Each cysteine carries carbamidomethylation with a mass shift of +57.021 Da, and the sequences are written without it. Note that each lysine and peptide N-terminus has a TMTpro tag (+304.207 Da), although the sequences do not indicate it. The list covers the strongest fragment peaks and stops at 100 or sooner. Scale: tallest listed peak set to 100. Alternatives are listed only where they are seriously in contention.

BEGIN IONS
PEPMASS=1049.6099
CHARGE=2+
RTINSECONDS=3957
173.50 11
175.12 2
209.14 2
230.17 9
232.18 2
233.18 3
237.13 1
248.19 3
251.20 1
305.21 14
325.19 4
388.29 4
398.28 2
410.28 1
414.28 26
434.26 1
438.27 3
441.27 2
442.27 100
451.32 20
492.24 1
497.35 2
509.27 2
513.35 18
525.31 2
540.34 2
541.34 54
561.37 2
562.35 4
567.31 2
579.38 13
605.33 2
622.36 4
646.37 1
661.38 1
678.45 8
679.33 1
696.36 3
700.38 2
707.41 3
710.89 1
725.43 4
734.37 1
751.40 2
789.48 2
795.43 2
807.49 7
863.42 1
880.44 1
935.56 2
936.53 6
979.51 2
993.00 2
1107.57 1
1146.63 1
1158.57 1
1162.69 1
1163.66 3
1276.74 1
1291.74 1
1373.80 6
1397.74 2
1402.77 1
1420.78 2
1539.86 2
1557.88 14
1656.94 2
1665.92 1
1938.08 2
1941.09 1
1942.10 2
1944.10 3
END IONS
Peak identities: cleaved tag at 305.21, PLN internal at 325.19, a1+ at 414.28, PLNL internal at 438.27, b1+ at 442.27, y1+ at 451.32, PSPLN internal at 509.27, a2+ at 513.35, b7++ at 525.31, b2+ at 541.34, y2-H2O+ at 561.37, y2-NH3+ at 562.35, PLNLE internal at 567.31, y2+ at 579.38, PSPLNL internal at 622.36, b9++ at 646.37, y3+ at 678.45, PLNLEE internal at 696.36, b4-H2O+ at 707.41, b10++ at 710.89, b4+ at 725.43, y4-H2O+ at 789.48, y4+ at 807.49, b6+ at 935.56, y5+ at 936.53, y7-NH3+ at 1146.63, b8+ at 1162.69, y7+ at 1163.66, y8+ at 1276.74, b9+ at 1291.74, y9+ at 1373.80, b10-H2O+ at 1402.77, b10+ at 1420.78, y11-H2O+ at 1539.86, y11+ at 1557.88, y12+ at 1656.94
Putative peptide: HVPSPLNLEEVQK (99%)
Mods: only the fixed ones
Intensity explained: 80%
Bonds covered: 11 of 12

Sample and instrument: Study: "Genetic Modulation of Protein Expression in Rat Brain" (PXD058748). The specimen is from Rattus norvegicus. Recorded for this sample: material: whole brain. The proteins had been digested by trypsin. MS instrument: Orbitrap Fusion | fragmentation: HCD.